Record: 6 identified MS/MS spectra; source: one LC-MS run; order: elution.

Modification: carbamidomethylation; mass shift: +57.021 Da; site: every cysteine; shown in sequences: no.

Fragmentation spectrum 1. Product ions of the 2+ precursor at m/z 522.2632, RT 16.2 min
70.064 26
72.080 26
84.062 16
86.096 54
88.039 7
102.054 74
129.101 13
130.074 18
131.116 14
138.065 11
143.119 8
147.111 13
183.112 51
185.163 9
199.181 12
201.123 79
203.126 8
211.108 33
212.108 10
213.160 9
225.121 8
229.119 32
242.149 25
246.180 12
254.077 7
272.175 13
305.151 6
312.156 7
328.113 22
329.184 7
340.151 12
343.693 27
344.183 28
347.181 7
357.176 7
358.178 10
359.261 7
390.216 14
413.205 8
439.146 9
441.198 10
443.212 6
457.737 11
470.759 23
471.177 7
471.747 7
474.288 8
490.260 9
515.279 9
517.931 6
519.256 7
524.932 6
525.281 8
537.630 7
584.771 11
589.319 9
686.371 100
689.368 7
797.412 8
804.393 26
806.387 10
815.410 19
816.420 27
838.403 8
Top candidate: EVEPDDLVK
Reliability: 0.99
Mass error: -6.1 ppm
Intensity explained: 57%
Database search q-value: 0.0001
Source protein: ATP-dependent Clp protease ATP-binding subunit ClpX (clpX, A0A7L9GA91)
Peak labels: imm. P (70.064), imm. V (72.080), imm. L/I (86.096), imm. D (88.039), a_1 (102.054), y_1-H2O (129.101), y_1 (147.111), internal LV-CO (185.163), a_2 (201.123), b_2-H2O (211.108), internal LV (213.160), b_2 (229.119), y_2 (246.180), internal PDD (328.113), b_3-H2O (340.151), y_6 2+ (343.693), y_3 (359.261), internal VEPD (441.198), internal DDLV (443.212), y_8 2+ (457.737), y_4 (474.288), y_5 (589.319), y_6 (686.371), y_7-H2O (797.412), y_7 (815.410)

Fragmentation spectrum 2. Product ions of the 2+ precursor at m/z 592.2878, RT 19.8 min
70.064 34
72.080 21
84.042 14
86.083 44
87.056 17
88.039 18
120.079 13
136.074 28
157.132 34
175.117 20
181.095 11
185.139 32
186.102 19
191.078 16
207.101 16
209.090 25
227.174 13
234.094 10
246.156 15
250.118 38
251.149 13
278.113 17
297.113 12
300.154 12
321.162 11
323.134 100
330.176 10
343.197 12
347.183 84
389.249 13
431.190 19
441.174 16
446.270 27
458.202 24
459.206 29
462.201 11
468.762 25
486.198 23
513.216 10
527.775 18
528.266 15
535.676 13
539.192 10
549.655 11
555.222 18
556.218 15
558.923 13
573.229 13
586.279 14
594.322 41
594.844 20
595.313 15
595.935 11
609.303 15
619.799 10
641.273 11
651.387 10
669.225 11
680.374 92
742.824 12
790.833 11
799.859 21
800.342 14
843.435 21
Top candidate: EPNYSFVTAR
Reliability: 0.99
Mass error: -5.0 ppm
Intensity explained: 36%
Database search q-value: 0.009
Peak labels: imm. P (70.064), imm. V (72.080), imm. N (87.056), imm. F (120.079), imm. Y (136.074), y_1 (175.117), b_2-H2O (209.090), y_2 (246.156), b_3-H2O (323.134), y_3-NH3 (330.176), y_4 (446.270), internal PNYS (462.201), b_4-H2O (486.198), y_9 2+ (527.775), b_5-H2O (573.229), y_6 (680.374), y_7 (843.435)

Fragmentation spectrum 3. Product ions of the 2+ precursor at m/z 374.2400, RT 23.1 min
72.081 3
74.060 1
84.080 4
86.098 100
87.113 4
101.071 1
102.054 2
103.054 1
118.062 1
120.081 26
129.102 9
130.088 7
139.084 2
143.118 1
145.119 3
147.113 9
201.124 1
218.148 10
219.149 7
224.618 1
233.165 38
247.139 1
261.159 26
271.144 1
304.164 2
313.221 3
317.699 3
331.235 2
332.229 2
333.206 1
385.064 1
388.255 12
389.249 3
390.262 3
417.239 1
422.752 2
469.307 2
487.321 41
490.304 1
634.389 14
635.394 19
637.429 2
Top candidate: IFVGLAK
Reliability: 0.99
Mass error: -4.8 ppm
Intensity explained: 83%
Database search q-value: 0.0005
Source protein: Succinate--CoA ligase [ADP-forming] subunit beta (sucC, A0A7L9GES1)
Peak labels: imm. V (72.081), imm. K-NH3 (84.080), imm. L/I (86.098), imm. F (120.081), y_1-H2O (129.102), y_1-NH3 (130.088), y_1 (147.113), y_2-NH3 (201.124), y_2 (218.148), a_2 (233.165), b_2 (261.159), internal FVG (304.164), y_3-H2O (313.221), y_6 2+ (317.699), y_3 (331.235), a_3 (332.229), y_4 (388.255), y_5 (487.321), y_6 (634.389)

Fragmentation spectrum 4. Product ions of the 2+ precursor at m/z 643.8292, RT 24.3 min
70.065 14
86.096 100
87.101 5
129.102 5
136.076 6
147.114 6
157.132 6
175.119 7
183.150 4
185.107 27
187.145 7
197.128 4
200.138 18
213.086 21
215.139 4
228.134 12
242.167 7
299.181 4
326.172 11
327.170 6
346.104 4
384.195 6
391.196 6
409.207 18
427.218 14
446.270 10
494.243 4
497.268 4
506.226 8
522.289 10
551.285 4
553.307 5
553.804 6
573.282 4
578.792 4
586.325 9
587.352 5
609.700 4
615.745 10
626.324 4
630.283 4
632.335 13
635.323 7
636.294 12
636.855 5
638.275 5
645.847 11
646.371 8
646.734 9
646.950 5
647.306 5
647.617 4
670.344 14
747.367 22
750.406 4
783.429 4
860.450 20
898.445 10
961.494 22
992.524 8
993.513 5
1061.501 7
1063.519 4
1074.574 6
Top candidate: DPITIDADATVR
Reliability: 0.99
Mass error: -5.9 ppm
Intensity explained: 52%
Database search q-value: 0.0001
Source protein: Inosine-5'-monophosphate dehydrogenase (guaB, A0A7L9GGW6)
Peak labels: imm. P (70.065), imm. L/I (86.096), imm. L/I M+1 (87.101), y_1 (175.119), internal IT-CO (187.145), internal IT-H2O (197.128), b_2 (213.086), internal IT (215.139), b_3 (326.172), b_4-H2O (409.207), b_4 (427.218), y_4 (446.270), b_5-H2O (522.289), y_11 2+ (586.325), y_6 (632.335), precursor-NH3 2+ (635.323), y_7 (747.367), y_8 (860.450), y_9 (961.494), y_10 (1074.574)

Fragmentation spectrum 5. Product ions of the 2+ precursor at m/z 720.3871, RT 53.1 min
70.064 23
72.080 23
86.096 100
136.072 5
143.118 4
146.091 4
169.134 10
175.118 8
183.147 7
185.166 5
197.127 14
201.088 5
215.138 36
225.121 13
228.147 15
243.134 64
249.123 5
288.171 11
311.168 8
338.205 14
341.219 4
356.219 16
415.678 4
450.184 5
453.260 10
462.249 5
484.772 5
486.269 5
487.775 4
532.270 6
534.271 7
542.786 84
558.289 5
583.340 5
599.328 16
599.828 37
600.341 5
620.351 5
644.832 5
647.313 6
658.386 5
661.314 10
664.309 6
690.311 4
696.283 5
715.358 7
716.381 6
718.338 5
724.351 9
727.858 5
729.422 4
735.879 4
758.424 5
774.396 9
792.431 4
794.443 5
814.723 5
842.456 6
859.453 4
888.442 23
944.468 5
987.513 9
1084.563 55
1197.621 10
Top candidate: EILPVNIEDELR
Reliability: 0.99
Mass error: -4.9 ppm
Intensity explained: 65%
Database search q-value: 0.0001
Source protein: DNA gyrase subunit A (gyrA, A0ABR6V7E7)
Peak labels: imm. P (70.064), imm. V (72.080), imm. L/I (86.096), internal PV-CO (169.134), y_1 (175.118), internal PV (197.127), a_2 (215.138), b_2-H2O (225.121), b_2 (243.134), b_3-H2O (338.205), b_3 (356.219), y_4 (532.270), y_9-NH3 2+ (534.271), y_9 2+ (542.786), y_10 2+ (599.328), y_5 (661.314), y_6 (774.396), y_7 (888.442), y_8 (987.513), y_9 (1084.563)

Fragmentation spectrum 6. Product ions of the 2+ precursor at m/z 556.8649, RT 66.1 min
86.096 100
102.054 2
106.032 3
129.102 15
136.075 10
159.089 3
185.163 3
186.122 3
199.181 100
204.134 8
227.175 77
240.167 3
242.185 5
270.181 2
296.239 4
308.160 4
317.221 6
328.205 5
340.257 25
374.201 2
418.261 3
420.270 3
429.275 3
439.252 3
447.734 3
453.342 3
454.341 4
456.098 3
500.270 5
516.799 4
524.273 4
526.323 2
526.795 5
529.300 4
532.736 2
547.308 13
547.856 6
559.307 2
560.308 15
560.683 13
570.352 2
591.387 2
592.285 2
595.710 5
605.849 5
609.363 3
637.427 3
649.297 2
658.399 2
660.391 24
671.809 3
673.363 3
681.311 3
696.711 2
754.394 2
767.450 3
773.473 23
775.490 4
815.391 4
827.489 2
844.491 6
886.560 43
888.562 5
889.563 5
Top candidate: LILLLETLGK
Reliability: 0.99
Mass error: -5.7 ppm
Intensity explained: 71%
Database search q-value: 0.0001
Source protein: Histidine--tRNA ligase (hisS, A0A7L9GH07)
Peak labels: imm. L/I (86.096), imm. E (102.054), y_1-H2O (129.102), y_2-H2O (186.122), a_2 (199.181), y_2 (204.134), b_2 (227.175), y_3 (317.221), b_3 (340.257), y_4 (418.261), b_4 (453.342), y_5-H2O (529.300), y_5 (547.308), precursor-H2O 2+ (547.856), y_6 (660.391), y_7 (773.473), y_8 (886.560)

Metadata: organism=Pseudomonas taiwanensis. Experimental condition: strain: VLB120; material: cells. Peptides were produced with trypsin as the protease. These spectra were measured on 6550 iFunnel Q-TOF LC/MS.